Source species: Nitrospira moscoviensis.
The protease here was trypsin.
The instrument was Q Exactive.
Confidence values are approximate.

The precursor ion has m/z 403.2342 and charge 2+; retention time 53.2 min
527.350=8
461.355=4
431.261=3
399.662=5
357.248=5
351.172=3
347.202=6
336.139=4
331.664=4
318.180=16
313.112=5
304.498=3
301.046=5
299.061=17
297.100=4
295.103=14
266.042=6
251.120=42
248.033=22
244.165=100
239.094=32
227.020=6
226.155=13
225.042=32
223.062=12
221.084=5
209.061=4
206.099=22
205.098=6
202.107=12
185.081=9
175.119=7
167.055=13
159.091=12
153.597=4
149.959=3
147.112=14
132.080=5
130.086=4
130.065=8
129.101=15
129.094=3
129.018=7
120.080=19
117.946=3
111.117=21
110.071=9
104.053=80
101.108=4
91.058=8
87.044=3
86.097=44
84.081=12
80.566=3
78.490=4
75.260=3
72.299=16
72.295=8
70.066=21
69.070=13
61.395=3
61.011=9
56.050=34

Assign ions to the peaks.
y1 +K (147.112), y2 +P (244.165), y3 +I (357.248), y5 +GL (527.350), b3 +MFG (336.139), y1-H2O (129.101), y1-NH3 (130.086), y2-H2O (226.155), a2 (251.120), int(FG) (205.098), int(FGL) (318.180), int(FGLI) (431.261), imm. P (70.066), imm. K-NH3 (84.081), imm. L/I (86.097), imm. K (101.108), imm. M (104.053), imm. F (120.080)

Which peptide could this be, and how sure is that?
MFGLIPK
Probability correct: 0.98